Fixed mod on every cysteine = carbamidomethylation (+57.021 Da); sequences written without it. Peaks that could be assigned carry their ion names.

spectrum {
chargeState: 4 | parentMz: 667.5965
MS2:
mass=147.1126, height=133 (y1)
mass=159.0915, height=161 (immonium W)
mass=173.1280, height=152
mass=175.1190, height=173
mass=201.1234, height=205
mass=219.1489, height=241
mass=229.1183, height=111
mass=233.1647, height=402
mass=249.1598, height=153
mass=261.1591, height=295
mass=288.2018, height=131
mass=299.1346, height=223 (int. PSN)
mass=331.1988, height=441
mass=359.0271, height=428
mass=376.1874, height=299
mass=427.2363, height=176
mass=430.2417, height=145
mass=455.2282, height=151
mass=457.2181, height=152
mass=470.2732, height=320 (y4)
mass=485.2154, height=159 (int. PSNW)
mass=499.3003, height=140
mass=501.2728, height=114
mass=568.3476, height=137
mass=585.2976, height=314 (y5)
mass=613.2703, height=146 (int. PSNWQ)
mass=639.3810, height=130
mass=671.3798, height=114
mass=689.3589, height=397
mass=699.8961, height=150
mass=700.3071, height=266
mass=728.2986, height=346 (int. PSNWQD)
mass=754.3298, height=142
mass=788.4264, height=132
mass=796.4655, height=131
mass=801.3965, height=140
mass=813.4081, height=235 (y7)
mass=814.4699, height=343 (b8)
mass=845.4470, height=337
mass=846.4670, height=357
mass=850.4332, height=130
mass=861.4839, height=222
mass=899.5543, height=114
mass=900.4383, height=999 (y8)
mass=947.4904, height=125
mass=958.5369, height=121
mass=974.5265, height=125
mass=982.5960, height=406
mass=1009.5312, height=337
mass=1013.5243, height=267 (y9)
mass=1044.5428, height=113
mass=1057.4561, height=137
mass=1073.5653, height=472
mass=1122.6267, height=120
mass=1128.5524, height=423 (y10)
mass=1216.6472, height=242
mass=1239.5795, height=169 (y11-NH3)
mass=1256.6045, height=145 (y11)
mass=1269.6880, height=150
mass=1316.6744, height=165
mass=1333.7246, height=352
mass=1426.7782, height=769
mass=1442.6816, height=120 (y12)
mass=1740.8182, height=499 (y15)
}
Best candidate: IKEVLGSSLPSNWQDISLDDSHVK [strong]
PTMs: none; Precursor mass error: +0.6 ppm; From protein: Large ribosomal subunit protein mL50 (Mrpl50, A0A3L7I2Z5); Location: 75-98; Residues the ladder does not order: I1-S8, P10-N12, L18-D19, S21-V23

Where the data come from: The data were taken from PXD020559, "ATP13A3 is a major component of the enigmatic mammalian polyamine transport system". Origin (species): Cricetulus griseus. Experimental condition: strain: CHO cells; material: cells; extract: membrane fraction. Enzymatic digestion was performed using trypsin. Instrument: Q Exactive HF. Fragment m/z values are singly charged equivalents where a charge could be assigned, and as recorded otherwise.